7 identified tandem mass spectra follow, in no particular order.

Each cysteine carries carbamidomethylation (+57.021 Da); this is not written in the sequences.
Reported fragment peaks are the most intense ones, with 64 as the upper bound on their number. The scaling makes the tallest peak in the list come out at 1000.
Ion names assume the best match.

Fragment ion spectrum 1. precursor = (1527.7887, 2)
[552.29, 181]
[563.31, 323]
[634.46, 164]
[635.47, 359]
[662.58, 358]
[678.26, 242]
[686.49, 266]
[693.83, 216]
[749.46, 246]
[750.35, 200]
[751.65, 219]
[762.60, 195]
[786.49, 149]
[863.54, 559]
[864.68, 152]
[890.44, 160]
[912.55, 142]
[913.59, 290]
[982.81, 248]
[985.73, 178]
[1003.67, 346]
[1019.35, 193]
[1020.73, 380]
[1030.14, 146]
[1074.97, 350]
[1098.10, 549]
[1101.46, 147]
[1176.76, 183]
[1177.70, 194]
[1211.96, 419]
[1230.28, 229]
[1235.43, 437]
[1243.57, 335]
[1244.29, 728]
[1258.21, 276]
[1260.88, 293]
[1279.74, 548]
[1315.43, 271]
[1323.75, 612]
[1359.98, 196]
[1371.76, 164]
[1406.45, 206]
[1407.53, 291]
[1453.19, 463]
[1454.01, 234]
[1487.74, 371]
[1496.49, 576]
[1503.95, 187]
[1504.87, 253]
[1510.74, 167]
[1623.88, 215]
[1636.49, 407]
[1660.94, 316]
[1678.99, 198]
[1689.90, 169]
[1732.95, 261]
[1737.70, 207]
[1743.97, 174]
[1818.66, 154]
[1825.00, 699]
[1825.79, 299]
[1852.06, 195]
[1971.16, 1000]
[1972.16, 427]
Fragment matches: 635.47 -> y(5), 863.54 -> y(7) +ID, 1176.76 -> y(10) +EAI, 1323.75 -> y(11) +F, 1825.00 -> y(16), 1074.97 -> y(19)++ +LPI, 1243.57 -> y(22)++ +PIQ, 1371.76 -> y(25)++ +NAA, 1407.53 -> y(26)++ +A, 1020.73 -> b(10), 1678.99 -> y(14)-H2O, 552.29 -> b(6)-NH3, 762.60 -> b(8)-NH3, 890.44 -> b(9)-NH3, 1003.67 -> b(10)-NH3, 751.65 -> a(8), 864.68 -> y(7) isotope
Likeliest peptide: LQANAAPIQLPIGAEDEFEAIIDLVEM[+15.9949]K 90%
Monoisotopic mass: 3053.5631 Da; Backbone bonds with an ion: 10 of 27

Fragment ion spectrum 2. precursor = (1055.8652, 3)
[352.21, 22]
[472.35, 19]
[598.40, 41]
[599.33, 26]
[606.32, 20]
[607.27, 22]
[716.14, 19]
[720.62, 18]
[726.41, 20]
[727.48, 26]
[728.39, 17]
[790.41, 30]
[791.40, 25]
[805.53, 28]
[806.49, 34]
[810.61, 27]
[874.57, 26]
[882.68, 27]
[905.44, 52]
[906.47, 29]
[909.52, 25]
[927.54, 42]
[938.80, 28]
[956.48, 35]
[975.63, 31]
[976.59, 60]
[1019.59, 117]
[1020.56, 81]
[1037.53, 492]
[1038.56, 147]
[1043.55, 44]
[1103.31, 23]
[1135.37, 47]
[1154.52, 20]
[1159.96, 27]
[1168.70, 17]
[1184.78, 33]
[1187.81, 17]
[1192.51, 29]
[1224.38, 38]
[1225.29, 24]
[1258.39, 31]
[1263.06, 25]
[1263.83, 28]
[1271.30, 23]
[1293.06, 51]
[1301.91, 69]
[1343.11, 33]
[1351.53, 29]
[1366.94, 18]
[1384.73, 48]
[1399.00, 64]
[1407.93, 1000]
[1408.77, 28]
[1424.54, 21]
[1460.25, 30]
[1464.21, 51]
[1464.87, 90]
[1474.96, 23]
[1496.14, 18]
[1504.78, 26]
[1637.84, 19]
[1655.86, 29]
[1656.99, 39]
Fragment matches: 1656.99 -> y(16), 1135.37 -> y(23)++, 1184.78 -> y(24)++ +V, 1301.91 -> y(26)++ +SF, 1407.93 -> y(28)++ +PD, 1464.21 -> y(29)++ +I, 352.21 -> b(3) +THI, 1351.53 -> b(13)
Likeliest peptide: THIPDSFVIAGNVGTPEGVRELENAGADATK 90%
Monoisotopic mass: 3164.5738 Da; Backbone bonds with an ion: 7 of 30

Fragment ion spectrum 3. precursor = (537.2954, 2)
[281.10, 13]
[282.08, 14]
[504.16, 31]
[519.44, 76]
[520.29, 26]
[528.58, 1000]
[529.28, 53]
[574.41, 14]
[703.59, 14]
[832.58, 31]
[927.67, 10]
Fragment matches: 832.58 -> y(7), 528.58 -> precursor-H2O++
Likeliest peptide: QLEEGKLEK 99%
Monoisotopic mass: 1072.5764 Da; Backbone bonds with an ion: 1 of 8

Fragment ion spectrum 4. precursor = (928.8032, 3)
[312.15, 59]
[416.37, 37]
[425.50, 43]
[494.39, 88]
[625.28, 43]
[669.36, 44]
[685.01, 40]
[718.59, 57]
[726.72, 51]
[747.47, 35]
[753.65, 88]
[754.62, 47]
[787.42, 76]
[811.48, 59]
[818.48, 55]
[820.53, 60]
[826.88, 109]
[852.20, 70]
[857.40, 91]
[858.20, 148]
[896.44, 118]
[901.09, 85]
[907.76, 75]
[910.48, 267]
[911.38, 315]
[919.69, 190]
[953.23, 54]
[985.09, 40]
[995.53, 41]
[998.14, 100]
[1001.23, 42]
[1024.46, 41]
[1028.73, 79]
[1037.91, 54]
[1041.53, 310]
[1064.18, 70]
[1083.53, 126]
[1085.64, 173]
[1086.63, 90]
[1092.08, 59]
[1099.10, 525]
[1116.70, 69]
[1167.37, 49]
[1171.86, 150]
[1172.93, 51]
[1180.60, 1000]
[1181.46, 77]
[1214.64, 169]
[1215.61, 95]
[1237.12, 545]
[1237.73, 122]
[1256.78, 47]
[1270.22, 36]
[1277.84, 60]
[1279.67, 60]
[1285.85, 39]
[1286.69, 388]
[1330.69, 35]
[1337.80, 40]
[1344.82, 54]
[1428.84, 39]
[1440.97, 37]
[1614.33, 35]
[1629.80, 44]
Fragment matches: 1337.80 -> y(12), 669.36 -> y(12)++, 826.88 -> y(15)++ +SLD, 998.14 -> y(18)++ +NDI, 1041.53 -> y(19)++ +S, 1099.10 -> y(20)++ +D, 1180.60 -> y(21)++ +Y, 1237.12 -> y(22)++ +L, 1286.69 -> y(23)++ +V, 858.20 -> y(23)+++, 312.15 -> b(3) +LVV, 425.50 -> b(4) +L, 1171.86 -> y(21)-H2O++ or y(21)-NH3++
Likeliest peptide: LVVLYDSNDISLDGELNKAFSENTK 90%
Monoisotopic mass: 2783.3865 Da; Backbone bonds with an ion: 8 of 24

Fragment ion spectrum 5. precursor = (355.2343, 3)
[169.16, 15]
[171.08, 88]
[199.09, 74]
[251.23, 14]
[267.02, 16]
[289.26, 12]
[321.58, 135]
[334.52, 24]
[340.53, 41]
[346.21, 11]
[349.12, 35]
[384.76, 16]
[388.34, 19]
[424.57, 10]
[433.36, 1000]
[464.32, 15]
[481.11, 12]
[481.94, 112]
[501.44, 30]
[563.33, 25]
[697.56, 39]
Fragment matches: 388.34 -> y(3) +LKK, 501.44 -> y(4) +L, 697.56 -> y(6) +PV, 433.36 -> y(8)++ +PA, 481.94 -> y(9)++ +P, 321.58 -> y(9)+++, 199.09 -> b(2) +TP, 464.32 -> b(5) +PAP, 563.33 -> b(6) +V, 340.53 -> y(6)-H2O++, 171.08 -> a(2)
Likeliest peptide: TPPAPVLLKK 99%
Monoisotopic mass: 1062.6801 Da; Backbone bonds with an ion: 6 of 9

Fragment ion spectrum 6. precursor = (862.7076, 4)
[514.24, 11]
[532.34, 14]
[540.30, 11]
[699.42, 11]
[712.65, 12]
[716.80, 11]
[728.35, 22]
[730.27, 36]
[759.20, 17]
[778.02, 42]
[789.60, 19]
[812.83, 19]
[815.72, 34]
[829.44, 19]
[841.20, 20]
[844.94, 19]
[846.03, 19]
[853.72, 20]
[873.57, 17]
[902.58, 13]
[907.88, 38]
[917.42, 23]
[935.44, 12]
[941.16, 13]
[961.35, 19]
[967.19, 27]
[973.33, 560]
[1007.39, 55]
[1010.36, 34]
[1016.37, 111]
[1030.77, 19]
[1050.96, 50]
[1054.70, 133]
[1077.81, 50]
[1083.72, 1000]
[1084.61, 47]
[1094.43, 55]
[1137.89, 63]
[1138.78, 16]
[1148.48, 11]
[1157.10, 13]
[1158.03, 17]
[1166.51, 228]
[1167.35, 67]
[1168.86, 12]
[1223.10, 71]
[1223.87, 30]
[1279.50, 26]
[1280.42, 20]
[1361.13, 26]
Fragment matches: 1007.39 -> y(18)++, 1050.96 -> y(19)++ +S, 1094.43 -> y(20)++ +S, 1137.89 -> y(21)++ +S, 1166.51 -> y(22)++ +G, 778.02 -> y(22)+++, 815.72 -> y(23)+++ +L, 1279.50 -> y(24)++ +I, 1361.13 -> y(25)++ +Y, 973.33 -> y(27)+++ +PV, 1016.37 -> y(28)+++ +E, 1054.70 -> y(29)+++ +D, 1083.72 -> y(30)+++ +S, 728.35 -> b(7)
Likeliest peptide: SLSDEPVYILGSSSGSIVAMHVLKDYPEVVKK 90%
Monoisotopic mass: 3446.8007 Da; Backbone bonds with an ion: 12 of 31

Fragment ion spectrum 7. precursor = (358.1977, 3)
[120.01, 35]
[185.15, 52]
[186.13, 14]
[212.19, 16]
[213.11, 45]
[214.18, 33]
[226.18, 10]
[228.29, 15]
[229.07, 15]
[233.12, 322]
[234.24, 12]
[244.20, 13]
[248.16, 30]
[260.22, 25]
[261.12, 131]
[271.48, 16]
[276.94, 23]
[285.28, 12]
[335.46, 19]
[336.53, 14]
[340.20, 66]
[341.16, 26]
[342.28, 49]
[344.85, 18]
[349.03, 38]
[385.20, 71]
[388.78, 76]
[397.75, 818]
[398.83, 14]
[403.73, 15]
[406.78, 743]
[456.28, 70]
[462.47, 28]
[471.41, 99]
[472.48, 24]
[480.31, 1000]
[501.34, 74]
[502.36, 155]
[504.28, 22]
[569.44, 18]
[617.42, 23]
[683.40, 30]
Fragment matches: 248.16 -> y(2) +TK, 385.20 -> y(3) +H, 456.28 -> y(4) +A, 683.40 -> y(6) +NL, 342.28 -> y(6)++, 406.78 -> y(7)++ +E, 480.31 -> y(8)++ +F, 261.12 -> b(2) +LF, 504.28 -> b(4) +EN, 617.42 -> b(5) +L, 397.75 -> y(7)-H2O++, 471.41 -> y(8)-H2O++, 233.12 -> a(2), 120.01 -> imm. F
Likeliest peptide: LFENLAHTK 99%
Monoisotopic mass: 1071.5713 Da; Backbone bonds with an ion: 7 of 8

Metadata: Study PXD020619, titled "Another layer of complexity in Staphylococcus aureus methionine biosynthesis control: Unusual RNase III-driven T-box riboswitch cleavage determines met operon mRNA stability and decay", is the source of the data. Sample species: Staphylococcus aureus subsp. aureus str. Newman. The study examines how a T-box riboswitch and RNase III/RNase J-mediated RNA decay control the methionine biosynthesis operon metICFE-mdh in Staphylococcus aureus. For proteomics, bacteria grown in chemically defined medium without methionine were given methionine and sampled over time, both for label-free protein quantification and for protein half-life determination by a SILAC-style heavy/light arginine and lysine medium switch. The protease here was trypsin. Fragment masses are of low resolution, good to about 0.5 m/z.